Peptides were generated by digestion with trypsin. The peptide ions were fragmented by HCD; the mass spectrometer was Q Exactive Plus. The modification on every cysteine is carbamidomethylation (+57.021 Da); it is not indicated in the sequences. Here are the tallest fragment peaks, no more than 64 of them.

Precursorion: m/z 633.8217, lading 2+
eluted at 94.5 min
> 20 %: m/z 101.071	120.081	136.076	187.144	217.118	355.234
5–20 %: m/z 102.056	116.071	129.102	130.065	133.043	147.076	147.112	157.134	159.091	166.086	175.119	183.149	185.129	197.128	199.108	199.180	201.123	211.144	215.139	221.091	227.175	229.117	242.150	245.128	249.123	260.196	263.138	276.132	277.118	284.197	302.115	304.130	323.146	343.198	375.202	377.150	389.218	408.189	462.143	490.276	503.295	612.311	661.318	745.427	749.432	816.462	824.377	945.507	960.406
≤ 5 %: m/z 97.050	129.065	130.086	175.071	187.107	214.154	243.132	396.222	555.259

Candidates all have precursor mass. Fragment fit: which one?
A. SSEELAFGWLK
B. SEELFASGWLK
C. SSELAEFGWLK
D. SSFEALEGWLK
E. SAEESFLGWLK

The answer is D.

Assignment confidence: high
Assignments:
* 102.056 = immonium E
* 120.081 = immonium F
* 129.102 = y1-H2O
* 130.086 = y1-NH3
* 147.076 = a2
* 147.112 = y1
* 159.091 = immonium W
* 175.071 = b2
* 260.196 = y2
* 304.130 = b3-H2O
* 503.295 = y4
* 745.427 = y6
* 816.462 = y7
* 945.507 = y8